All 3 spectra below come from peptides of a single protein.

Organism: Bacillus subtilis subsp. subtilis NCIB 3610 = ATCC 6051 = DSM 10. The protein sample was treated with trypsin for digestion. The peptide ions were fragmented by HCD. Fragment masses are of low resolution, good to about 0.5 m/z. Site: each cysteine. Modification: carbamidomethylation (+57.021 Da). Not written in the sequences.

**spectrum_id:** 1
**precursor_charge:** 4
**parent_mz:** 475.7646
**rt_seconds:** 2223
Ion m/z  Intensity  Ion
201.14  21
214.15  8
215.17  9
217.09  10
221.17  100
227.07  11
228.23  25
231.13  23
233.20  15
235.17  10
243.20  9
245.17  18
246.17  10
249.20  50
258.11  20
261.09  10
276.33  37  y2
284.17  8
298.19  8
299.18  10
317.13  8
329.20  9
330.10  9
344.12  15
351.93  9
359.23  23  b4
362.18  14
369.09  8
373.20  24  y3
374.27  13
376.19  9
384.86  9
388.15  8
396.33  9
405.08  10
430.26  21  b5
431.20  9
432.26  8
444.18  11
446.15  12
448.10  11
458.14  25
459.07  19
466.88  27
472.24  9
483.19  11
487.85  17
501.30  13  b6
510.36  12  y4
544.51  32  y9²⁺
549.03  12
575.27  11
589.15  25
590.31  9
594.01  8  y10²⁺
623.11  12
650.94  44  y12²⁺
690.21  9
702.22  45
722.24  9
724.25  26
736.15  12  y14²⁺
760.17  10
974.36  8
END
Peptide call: LASSAAVGGVIDVHLHPEK
ID confidence: 0.99

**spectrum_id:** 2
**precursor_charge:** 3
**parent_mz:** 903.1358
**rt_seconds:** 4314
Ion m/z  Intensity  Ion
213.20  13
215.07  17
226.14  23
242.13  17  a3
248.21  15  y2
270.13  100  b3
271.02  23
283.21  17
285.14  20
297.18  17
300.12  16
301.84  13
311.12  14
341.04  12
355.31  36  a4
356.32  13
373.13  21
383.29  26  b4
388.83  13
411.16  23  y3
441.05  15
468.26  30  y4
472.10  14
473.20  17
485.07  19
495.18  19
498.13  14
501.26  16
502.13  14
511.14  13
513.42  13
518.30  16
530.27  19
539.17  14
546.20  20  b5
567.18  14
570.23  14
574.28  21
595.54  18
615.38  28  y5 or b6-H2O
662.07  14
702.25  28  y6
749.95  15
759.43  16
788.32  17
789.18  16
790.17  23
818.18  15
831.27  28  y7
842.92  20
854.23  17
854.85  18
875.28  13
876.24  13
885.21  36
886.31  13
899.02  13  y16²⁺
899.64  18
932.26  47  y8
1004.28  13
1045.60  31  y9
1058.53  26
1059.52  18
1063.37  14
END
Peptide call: GVLLYSYDPQATIQLLTESFGYTK
ID confidence: 0.99

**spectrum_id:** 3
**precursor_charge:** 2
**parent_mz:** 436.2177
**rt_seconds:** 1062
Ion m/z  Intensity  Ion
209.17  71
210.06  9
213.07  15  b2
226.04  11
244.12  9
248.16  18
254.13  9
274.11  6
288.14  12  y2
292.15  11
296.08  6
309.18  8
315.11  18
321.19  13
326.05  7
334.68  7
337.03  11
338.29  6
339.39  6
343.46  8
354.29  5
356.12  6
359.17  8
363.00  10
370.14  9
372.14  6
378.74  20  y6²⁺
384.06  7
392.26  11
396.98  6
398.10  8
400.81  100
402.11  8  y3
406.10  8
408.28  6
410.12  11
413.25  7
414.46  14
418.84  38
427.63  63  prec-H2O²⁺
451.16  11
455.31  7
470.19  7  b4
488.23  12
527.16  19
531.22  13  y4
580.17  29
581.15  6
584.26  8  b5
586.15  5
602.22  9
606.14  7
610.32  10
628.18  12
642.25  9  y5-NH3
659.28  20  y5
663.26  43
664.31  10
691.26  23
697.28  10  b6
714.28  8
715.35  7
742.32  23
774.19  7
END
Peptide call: DPQENLR
ID confidence: 0.99

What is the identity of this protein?
Putative ring-cleaving dioxygenase MhqE (mhqE, O34543).

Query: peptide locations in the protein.
DPQENLR (15-21), GVLLYSYDPQATIQLLTESFGYTK (153-176), LASSAAVGGVIDVHLHPEK (186-204).

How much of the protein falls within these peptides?
The peptides include 50 of the 303 residues of the protein (17%).